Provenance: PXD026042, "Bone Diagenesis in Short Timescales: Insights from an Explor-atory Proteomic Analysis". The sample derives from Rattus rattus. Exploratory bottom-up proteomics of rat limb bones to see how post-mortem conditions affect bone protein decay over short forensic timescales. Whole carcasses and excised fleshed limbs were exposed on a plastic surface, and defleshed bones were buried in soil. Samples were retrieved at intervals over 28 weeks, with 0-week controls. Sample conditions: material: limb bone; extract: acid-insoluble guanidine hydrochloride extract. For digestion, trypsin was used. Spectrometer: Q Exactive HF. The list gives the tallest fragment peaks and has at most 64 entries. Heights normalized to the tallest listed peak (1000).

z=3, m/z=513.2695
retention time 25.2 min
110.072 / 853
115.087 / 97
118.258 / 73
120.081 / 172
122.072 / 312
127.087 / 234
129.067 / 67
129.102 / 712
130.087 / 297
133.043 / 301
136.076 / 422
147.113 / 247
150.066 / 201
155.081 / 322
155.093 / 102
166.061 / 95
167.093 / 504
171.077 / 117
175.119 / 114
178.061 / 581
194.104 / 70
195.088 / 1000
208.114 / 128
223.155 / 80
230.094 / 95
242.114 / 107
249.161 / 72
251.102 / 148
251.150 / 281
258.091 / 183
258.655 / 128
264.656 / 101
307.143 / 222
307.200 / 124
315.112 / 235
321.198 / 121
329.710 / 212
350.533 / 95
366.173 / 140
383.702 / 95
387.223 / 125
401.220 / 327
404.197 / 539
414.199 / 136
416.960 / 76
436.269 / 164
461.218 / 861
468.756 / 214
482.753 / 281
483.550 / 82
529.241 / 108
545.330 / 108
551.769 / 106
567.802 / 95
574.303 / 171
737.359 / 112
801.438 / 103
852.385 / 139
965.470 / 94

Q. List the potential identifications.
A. GHKLHLDYIGPC[Carbamidomethyl]K, probability 0.99

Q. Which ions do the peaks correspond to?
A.
* 110.07 = imm(H)
* 127.09 = int GP-CO
* 129.10 = y1-H2O
* 130.09 = y1-NH3
* 133.04 = imm(C(cam))
* 136.08 = imm(Y)
* 147.11 = y1
* 155.08 = int GP
* 167.09 = a2
* 195.09 = b2
* 223.16 = int LH-CO
* 230.09 = int PC[Carbamidomethyl]-CO
* 251.15 = int LH
* 258.09 = int PC[Carbamidomethyl]
* 307.14 = y2
* 315.11 = int GPC[Carbamidomethyl]
* 401.22 = b7^2+
* 404.20 = y3
* 436.27 = b4
* 461.22 = y4
* 482.75 = b8^2+
* 529.24 = int HLDY
* 551.77 = y9^2+
* 567.80 = b10^2+
* 574.30 = y5
* 737.36 = y6
* 801.44 = b7
* 852.39 = y7
* 965.47 = y8

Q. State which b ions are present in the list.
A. b2, b4, b7, b8 and b10.